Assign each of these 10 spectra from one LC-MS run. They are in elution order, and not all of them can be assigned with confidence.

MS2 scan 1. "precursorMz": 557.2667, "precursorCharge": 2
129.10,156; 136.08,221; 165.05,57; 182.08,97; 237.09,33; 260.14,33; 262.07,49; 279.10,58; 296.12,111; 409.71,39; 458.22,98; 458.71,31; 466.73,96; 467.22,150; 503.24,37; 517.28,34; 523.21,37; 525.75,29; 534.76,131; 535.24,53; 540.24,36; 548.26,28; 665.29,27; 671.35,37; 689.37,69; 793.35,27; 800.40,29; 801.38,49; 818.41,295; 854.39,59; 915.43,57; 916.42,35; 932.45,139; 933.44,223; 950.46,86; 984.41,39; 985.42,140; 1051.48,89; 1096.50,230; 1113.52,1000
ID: KMKETAENY [firm, 99%]
PTMs: none; Calculated monoisotopic mass: 1112.5172 Da; Protein's organism: Homo sapiens; Neutral mass: 1112.519 Da; Residues whose order the peaks leave open: K3-E4, T5-A6
Ion assignments:
* 1113.52 = parent
* 818.41 = b(7)
* 136.08 = imm(Y)
* 985.42 = y(8)
* 932.45 = b(8)
* 296.12 = y(2)
* 458.22 = b(8)-NH3 2+
* 182.08 = y(1)
* 466.73 = b(8) 2+
* 689.37 = b(6)
* 854.39 = y(7)
* 279.10 = y(2)-NH3
* 915.43 = b(8)-NH3
* 801.38 = b(7)-NH3
* 409.71 = b(7) 2+
* 671.35 = b(6)-H2O
* 517.28 = b(4)
* 260.14 = b(2)
* 800.40 = b(7)-H2O
* 548.26 = parent-H2O 2+

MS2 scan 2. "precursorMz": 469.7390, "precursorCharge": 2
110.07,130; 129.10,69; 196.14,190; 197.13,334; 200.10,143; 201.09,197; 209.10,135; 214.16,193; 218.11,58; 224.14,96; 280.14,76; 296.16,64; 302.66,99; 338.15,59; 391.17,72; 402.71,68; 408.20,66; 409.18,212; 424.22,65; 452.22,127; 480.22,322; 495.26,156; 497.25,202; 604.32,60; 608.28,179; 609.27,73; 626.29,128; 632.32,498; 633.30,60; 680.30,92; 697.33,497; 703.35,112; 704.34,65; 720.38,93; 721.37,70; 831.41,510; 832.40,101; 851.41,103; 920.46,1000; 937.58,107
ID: QLAEAHAQA [good, 95%]
PTMs: none; Calculated monoisotopic mass: 937.4617 Da; Protein's organism: Homo sapiens; Neutral mass: 937.463 Da; Residues whose order the peaks leave open: Q1-L2, A5-A7, Q8-A9
Ion assignments:
* 831.41 = b(8)-H2O
* 632.32 = b(6)-H2O
* 697.33 = y(7)
* 480.22 = y(5)-NH3
* 409.18 = y(4)-NH3
* 497.25 = y(5)
* 201.09 = y(2)-NH3
* 214.16 = a(2)
* 608.28 = y(6)-H2O
* 495.26 = b(5)-H2O
* 200.10 = y(2)-H2O
* 209.10 = AH internal
* 110.07 = imm(H)
* 626.29 = y(6)
* 703.35 = b(7)-H2O
* 832.40 = b(8)-NH3
* 224.14 = b(2)-H2O
* 680.30 = y(7)-NH3
* 280.14 = AHA internal
* 609.27 = y(6)-NH3
* 721.37 = b(7)
* 408.20 = y(4)-H2O
* 424.22 = b(4)-H2O
* 704.34 = b(7)-NH3
* 296.16 = b(3)-NH3
* 633.30 = b(6)-NH3
* 338.15 = EAH internal
* 218.11 = y(2)

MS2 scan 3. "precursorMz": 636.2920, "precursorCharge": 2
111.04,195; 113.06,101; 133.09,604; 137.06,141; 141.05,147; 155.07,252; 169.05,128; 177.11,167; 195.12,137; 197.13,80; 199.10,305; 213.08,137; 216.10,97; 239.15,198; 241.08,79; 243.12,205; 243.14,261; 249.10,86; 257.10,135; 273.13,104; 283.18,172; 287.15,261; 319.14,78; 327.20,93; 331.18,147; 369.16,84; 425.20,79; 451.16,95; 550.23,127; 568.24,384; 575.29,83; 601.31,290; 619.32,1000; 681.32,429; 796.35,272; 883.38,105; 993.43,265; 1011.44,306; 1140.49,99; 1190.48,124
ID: EHSDVIDSQEL [firm, 99%]
PTMs: none; Calculated monoisotopic mass: 1270.5677 Da; Protein's organism: Homo sapiens; Neutral mass: 1270.569 Da; Residues whose order the peaks leave open: E1-V5
Ion assignments:
* 681.32 = b(6)
* 568.24 = b(5)
* 1011.44 = b(9)
* 796.35 = b(7)
* 993.43 = b(9)-H2O
* 243.14 = y(2)-H2O
* 550.23 = b(5)-H2O
* 883.38 = b(8)
* 1140.49 = b(10)
* 451.16 = b(4)-H2O
* 249.10 = b(2)-H2O

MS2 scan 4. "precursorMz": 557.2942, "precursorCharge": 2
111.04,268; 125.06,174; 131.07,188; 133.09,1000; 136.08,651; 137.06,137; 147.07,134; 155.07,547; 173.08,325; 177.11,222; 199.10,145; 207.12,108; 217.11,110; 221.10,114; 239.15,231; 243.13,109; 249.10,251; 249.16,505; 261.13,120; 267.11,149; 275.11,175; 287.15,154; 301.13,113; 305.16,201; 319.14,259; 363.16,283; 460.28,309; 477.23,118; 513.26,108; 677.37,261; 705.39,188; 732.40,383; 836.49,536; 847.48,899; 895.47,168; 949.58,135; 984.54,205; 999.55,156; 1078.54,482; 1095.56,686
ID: EHGLNFQRL [good, 90%]
PTMs: none; Calculated monoisotopic mass: 1112.5727 Da; Protein's organism: Homo sapiens; Neutral mass: 1112.574 Da; Residues whose order the peaks leave open: G3-L4, N5-L9
Ion assignments:
* 847.48 = y(7)
* 677.37 = y(5)
* 249.10 = b(2)-H2O
* 984.54 = y(8)
* 267.11 = b(2)

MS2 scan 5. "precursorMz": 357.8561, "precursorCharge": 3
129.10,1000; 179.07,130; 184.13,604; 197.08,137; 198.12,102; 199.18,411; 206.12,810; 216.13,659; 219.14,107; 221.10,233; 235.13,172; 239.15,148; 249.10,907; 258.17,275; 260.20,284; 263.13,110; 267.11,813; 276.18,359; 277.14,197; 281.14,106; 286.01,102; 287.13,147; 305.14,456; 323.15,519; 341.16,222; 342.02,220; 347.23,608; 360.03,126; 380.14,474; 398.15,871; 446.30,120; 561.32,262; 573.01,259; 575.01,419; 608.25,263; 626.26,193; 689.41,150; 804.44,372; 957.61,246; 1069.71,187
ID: EHMLDVSKL [firm, 99%]
PTMs: none; Calculated monoisotopic mass: 1070.5430 Da; Protein's organism: Homo sapiens; Neutral mass: 1070.546 Da; Residues whose order the peaks leave open: E1-H2, L4-D5, K8-L9
Ion assignments:
* 249.10 = b(2)-H2O
* 398.15 = b(3)
* 267.11 = b(2)
* 347.23 = y(3)
* 380.14 = b(3)-H2O
* 260.20 = y(2)
* 608.25 = b(5)-H2O
* 626.26 = b(5)
* 446.30 = y(4)

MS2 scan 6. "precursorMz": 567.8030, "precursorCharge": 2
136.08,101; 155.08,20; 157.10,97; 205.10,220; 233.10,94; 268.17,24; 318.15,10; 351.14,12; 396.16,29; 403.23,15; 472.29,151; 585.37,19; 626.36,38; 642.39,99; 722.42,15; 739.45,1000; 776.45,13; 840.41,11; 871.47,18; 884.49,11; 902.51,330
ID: TMYPGLPSRL [firm, 99%]
PTMs: none; Calculated monoisotopic mass: 1133.5903 Da; Protein's organism: Homo sapiens; Neutral mass: 1133.591 Da; Residues whose order the peaks leave open: T1-M2, P7-L10
Ion assignments:
* 739.45 = y(7)
* 902.51 = y(8)
* 205.10 = a(2)
* 472.29 = y(4)
* 136.08 = imm(Y)
* 642.39 = y(6)
* 233.10 = b(2)
* 396.16 = b(3)
* 268.17 = PGL internal
* 155.08 = PG internal
* 585.37 = y(5)
* 722.42 = y(7)-NH3
* 884.49 = y(8)-H2O
* 318.15 = YPG internal

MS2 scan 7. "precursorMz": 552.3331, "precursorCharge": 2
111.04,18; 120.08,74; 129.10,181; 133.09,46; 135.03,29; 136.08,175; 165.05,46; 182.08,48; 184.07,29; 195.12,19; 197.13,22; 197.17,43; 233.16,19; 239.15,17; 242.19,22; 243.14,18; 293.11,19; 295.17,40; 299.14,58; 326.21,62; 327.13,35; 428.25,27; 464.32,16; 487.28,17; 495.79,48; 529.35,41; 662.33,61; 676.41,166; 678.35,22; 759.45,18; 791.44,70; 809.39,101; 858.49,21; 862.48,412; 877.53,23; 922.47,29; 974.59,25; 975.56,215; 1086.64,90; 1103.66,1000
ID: KIADFGLARL [speculative, 35%] or KLADFGLARL [speculative, 35%] or KLADFGLARI [speculative, 20%] or KIADFGLARI [speculative, 5%]
I/L variants: identical fragment masses.
Neutral mass: 1102.652 Da
Ion assignments (first sequence):
* 1103.66 = parent
* 862.48 = y(8)
* 975.56 = y(9)
* 676.41 = y(6)
* 120.08 = imm(F)
* 791.44 = y(7)
* 529.35 = y(5)
* 428.25 = b(4)
* 242.19 = b(2)

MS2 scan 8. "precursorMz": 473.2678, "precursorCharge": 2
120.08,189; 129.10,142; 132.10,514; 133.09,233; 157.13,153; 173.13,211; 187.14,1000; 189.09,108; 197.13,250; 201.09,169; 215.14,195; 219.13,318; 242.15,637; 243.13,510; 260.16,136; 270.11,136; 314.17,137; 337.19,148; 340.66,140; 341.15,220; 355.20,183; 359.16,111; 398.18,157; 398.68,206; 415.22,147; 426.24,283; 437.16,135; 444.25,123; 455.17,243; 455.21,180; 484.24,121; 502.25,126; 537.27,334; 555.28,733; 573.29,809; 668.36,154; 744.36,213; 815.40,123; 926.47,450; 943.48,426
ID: TLAESALQL [firm, 98%]
PTMs: none; Calculated monoisotopic mass: 944.5179 Da; Protein's organism: Homo sapiens; Neutral mass: 944.521 Da; Residues whose order the peaks leave open: T1-L2, A3-E4
Ion assignments:
* 187.14 = a(2)
* 573.29 = b(6)
* 555.28 = b(6)-H2O
* 242.15 = y(2)-H2O
* 132.10 = y(1)
* 243.13 = y(2)-NH3
* 197.13 = b(2)-H2O
* 215.14 = b(2)
* 201.09 = AE internal
* 668.36 = b(7)-H2O
* 415.22 = b(4)
* 314.17 = LAE internal
* 260.16 = y(2)
* 502.25 = b(5)
* 484.24 = b(5)-H2O
* 359.16 = AESA internal

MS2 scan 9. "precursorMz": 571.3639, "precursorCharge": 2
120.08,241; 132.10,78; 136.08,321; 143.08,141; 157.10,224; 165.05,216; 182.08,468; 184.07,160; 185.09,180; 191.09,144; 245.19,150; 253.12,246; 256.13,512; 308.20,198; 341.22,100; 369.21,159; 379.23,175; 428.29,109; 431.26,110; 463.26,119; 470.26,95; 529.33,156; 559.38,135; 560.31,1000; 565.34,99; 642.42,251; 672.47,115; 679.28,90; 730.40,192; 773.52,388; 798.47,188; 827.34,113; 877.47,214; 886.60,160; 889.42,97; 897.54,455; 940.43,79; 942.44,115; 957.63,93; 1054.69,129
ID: SPALTISKVLL [firm, 99%]
PTMs: none; Calculated monoisotopic mass: 1140.7118 Da; Neutral mass: 1140.713 Da; Residues whose order the peaks leave open: S7-K8
Ion assignments:
* 256.13 = b(3)
* 897.54 = b(9)
* 773.52 = y(7)
* 157.10 = a(2)
* 798.47 = b(8)
* 185.09 = b(2)
* 886.60 = y(8)
* 369.21 = b(4)
* 245.19 = y(2)
* 559.38 = y(5)
* 1054.69 = y(10)
* 672.47 = y(6)
* 428.29 = ISKV internal
* 341.22 = a(4)
* 565.34 = b(6)-H2O
* 470.26 = b(5)
* 957.63 = y(9)
* 132.10 = y(1)
Probable second peptide in the scan: SMESFPPLAY, 2+, precursor 571.27. Ions: y(1) 182.08, y(2) 253.12, y(4) 463.26, y(5) 560.31, b(6) 679.28, b(8) 889.42

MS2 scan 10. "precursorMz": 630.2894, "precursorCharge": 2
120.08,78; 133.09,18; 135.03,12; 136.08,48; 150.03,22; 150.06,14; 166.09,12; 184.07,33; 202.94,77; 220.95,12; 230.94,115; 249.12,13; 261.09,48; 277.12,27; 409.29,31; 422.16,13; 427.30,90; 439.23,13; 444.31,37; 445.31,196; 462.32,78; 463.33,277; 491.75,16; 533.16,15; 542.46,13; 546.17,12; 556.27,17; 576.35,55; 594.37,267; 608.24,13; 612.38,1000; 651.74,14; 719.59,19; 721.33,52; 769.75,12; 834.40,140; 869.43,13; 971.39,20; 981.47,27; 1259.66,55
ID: M[Oxidation]HHWLLFEM [good, 90%]
PTMs: oxidation on M1; Calculated monoisotopic mass: 1258.5627 Da; Protein's organism: Homo sapiens; Neutral mass: 1258.564 Da; Residues whose order the peaks leave open: M1-H3
Ion assignments:
* 834.40 = b(6)
* 120.08 = imm(F)
* 721.33 = b(5)
* 261.09 = y(2)-H2O
* 981.47 = b(7)
* 150.06 = y(1)
* 608.24 = b(4)
* 422.16 = b(3)

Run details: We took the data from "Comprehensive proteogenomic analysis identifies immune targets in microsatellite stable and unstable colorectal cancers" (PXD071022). Source organism: Homo sapiens. Conditions of this sample: material: primary tumor tissue (colon); clinical group: colorectal adenocarcinoma; extract: HLA class I peptides (W6/32 immunoprecipitation). The spectra come from peptides that were not subjected to protease digestion. The spectra were recorded on Orbitrap Ascend.